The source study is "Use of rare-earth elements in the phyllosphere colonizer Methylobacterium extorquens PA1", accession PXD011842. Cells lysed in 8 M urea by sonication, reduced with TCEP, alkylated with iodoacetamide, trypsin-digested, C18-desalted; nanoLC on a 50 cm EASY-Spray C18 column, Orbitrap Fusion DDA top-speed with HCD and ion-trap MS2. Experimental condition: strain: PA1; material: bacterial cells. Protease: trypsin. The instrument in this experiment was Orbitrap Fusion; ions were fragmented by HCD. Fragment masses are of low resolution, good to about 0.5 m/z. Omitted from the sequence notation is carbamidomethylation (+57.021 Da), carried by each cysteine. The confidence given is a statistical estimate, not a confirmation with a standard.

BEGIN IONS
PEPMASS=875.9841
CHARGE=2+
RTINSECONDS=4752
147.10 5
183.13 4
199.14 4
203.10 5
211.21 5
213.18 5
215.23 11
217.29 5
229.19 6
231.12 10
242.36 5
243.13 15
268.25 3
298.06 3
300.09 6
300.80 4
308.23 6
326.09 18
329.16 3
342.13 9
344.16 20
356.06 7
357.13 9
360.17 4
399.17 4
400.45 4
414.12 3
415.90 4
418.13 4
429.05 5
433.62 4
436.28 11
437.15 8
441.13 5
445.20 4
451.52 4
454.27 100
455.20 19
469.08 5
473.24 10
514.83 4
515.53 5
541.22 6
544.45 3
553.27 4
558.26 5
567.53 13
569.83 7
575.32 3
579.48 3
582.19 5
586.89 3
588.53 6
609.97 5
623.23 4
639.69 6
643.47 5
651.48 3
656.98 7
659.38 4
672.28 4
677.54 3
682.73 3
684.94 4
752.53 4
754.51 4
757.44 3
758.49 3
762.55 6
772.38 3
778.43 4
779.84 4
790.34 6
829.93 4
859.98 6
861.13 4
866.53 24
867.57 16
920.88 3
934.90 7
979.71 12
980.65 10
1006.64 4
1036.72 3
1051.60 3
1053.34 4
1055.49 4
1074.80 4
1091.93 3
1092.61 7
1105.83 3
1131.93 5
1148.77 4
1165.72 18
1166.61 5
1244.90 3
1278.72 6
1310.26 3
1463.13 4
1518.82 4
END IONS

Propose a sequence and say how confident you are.
1) LETEIDALNANIPPLK	0.99

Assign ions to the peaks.
454.27 -> y4; 866.53 -> y8; 344.16 -> b3; 1165.72 -> y11; 326.09 -> b3-H2O; 867.57 -> y8 13C; 243.13 -> b2; 567.53 -> y5; 979.71 -> y9; 215.23 -> a2; 436.28 -> y4-H2O; 473.24 -> b4; 357.13 -> y3; 1278.72 -> y12; 147.10 -> y1; 558.26 -> a5; 445.20 -> a4; 752.53 -> y7; 772.38 -> b7

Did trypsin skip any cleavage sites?
None were missed.

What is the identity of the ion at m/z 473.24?
m/z 473.24 corresponds to b4, i.e. the first 4 residues (LETE), charge 1+.

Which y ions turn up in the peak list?
y1, y3, y4, y5, y7, y8, y9, y11 and y12.

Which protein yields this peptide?
Corrinoid adenosyltransferase (meaD, A0A2N9AUP8), residues 98 to 113.